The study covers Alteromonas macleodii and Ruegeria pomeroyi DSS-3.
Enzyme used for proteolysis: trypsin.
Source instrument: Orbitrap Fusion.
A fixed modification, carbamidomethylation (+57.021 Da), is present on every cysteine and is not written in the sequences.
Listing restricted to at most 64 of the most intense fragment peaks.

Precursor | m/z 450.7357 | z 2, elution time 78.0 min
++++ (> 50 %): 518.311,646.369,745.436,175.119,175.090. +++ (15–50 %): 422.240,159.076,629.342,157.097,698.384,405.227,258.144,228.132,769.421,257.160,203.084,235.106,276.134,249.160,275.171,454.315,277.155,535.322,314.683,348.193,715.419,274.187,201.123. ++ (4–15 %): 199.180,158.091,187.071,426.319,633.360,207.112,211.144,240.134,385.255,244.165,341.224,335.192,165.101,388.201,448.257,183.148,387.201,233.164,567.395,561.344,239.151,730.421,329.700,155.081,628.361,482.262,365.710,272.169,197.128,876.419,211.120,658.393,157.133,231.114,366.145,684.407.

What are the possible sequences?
{"MAYLFQK": "very high, 99%"}

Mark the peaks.
175.090	a2
203.084	b2
257.160	y2-H2O
258.144	y2-NH3
275.171	y2
366.145	b3
422.240	y3
535.322	y4
698.384	y5
769.421	y6
Probably mixed in: GVVQLMVR (2+, m/z 451.27): b2 157.097, y1 175.119, y2 274.187, y3 405.227, y4 518.311, y5 646.369, y6 745.436